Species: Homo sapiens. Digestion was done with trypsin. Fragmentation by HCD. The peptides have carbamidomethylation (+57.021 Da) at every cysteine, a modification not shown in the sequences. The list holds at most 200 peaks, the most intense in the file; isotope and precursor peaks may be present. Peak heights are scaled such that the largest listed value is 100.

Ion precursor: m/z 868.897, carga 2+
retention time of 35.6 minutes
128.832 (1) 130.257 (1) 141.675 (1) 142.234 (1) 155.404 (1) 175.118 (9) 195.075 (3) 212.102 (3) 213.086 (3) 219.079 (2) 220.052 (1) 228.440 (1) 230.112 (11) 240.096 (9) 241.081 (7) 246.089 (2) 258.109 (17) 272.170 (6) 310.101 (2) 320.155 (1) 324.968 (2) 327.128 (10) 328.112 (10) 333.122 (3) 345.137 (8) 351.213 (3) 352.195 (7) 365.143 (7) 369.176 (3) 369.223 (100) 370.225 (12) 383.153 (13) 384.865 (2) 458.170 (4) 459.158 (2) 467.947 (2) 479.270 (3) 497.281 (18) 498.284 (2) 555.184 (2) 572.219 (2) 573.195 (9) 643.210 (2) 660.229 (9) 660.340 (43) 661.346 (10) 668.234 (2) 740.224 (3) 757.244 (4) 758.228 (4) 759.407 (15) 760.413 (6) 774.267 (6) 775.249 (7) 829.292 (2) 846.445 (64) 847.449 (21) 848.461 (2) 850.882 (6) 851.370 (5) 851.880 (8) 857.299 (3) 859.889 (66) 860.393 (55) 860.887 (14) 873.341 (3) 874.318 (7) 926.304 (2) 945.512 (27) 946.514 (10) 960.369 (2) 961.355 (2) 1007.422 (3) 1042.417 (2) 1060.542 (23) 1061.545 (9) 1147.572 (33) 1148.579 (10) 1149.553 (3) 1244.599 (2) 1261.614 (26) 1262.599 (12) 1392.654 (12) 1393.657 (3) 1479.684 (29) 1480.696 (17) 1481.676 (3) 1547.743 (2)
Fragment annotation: 175.118 y(1) | 272.170 y(2) | 369.223 y(3) | 497.281 y(4) | 660.340 y(5) | 759.407 y(6) | 846.445 y(7) | 945.512 y(8) | 1060.542 y(9) | 1147.572 y(10) | 1261.614 y(11) | 1392.654 y(12) | 1479.684 y(13) | 258.109 b(2) | 345.137 b(3) | 351.213 y(3)-H2O | 352.195 y(3)-NH3 | 479.270 y(4)-H2O | 1244.599 y(11)-NH3 | 240.096 b(2)-H2O | 241.081 b(2)-NH3 | 327.128 b(3)-H2O | 328.112 b(3)-NH3 | 458.170 b(4)-H2O | 459.158 b(4)-NH3 | 572.219 b(5)-H2O | 573.195 b(5)-NH3 | 660.229 b(6)-NH3 | 774.267 b(7)-H2O | 775.249 b(7)-NH3 | 873.341 b(8)-H2O | 874.318 b(8)-NH3 | 960.369 b(9)-H2O | 961.355 b(9)-NH3 | 230.112 a(2) | 859.889 precursor-H2O²⁺ | 219.079 int(SM) | 246.089 int(MN) | 333.122 int(SMN) | 370.225 y(3) iso1 | 498.284 y(4) iso1 | 661.346 y(5) iso1 | 760.413 y(6) iso1 | 847.449 y(7) iso1 | 860.393 precursor-H2O²⁺ iso1 | 860.887 precursor-H2O²⁺ iso2 | 946.514 y(8) iso1 | 1061.545 y(9) iso1 | 1148.579 y(10) iso1 | 1393.657 y(12) iso1 | 1480.696 y(13) iso1
Leading candidate: QESMNSN[+0.9840]VSVYQPPR
Probability: 99%
Mods: deamidation on N7
Elemental formula: C72H113N21O27S
Protein's organism: Homo sapiens
Order not fixed by the main ion series: Q1-E2